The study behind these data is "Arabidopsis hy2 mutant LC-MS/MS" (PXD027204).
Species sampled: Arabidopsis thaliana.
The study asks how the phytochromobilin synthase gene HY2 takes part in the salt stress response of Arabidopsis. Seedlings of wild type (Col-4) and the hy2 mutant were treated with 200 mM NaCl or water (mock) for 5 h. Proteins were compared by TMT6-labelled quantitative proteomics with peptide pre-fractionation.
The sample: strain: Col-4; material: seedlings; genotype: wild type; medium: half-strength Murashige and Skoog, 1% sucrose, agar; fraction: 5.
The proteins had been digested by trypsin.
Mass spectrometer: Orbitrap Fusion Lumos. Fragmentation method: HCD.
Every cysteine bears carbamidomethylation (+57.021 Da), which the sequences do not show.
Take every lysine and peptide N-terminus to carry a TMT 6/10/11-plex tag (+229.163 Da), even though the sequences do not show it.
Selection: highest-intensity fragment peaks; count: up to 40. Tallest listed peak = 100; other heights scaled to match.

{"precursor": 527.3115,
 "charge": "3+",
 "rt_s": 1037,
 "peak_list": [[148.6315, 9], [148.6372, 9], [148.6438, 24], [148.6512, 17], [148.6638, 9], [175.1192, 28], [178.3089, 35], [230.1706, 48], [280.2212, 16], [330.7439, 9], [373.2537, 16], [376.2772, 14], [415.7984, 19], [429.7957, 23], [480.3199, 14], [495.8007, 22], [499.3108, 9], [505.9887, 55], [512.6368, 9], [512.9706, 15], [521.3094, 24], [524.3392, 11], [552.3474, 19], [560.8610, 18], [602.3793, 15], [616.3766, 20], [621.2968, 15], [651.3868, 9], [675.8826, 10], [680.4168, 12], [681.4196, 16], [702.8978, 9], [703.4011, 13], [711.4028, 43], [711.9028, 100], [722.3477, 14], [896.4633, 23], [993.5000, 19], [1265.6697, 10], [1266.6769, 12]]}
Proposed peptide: KTGLTSGQSSR
Match confidence: 99%
Mods: only the fixed ones
Calculated mass: 1578.9095 Da
Mass error: +2.0 ppm
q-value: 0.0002
Residues whose order the peaks leave open: T2-G3, S6-G7
Annotated peaks:
ion	m/z
y1	175.1192
tag ion	230.1706
b3^2	373.2537
b4^2	429.7957
b5^2	480.3199
precursor-H2O^3	521.3094
b7^2	552.3474
b8^2	616.3766
y6	621.2968
y7	722.3477
y10	993.5000